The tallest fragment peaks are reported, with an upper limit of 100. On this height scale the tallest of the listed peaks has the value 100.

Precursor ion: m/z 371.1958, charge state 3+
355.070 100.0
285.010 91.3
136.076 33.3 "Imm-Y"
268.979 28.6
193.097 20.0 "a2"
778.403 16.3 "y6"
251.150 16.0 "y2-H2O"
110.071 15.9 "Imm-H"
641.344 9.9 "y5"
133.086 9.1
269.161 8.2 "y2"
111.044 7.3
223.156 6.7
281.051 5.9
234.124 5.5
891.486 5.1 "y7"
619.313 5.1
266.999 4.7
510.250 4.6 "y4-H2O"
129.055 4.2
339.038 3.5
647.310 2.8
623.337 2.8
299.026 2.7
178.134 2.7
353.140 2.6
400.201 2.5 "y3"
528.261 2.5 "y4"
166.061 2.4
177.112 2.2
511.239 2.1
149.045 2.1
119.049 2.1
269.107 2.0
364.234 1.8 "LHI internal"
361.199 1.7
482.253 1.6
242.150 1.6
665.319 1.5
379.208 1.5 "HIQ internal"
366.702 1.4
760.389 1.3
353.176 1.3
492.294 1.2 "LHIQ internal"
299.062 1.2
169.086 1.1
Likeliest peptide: GYLHIQMHL
Match confidence: 99%
Modifications: none; Elemental formula: C51H78N14O12S; Precursor error: +1.0 ppm; Share of listed intensity explained: 31%; Source protein: Protein sel-1 homolog 3 (SEL1L3, Q68CR1); Species: Homo sapiens; Residues the ladder does not order: G1-Y2, H8-L9

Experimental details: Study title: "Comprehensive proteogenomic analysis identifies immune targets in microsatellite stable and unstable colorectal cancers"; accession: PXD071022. The specimen is from Homo sapiens. Recorded for this sample: material: primary tumor tissue (sigmoid colon); clinical group: colon adenocarcinoma; extract: HLA class I peptides (W6/32 immunoprecipitation). Sample preparation did not include digestion with a protease. Mass spectrometer: Orbitrap Ascend.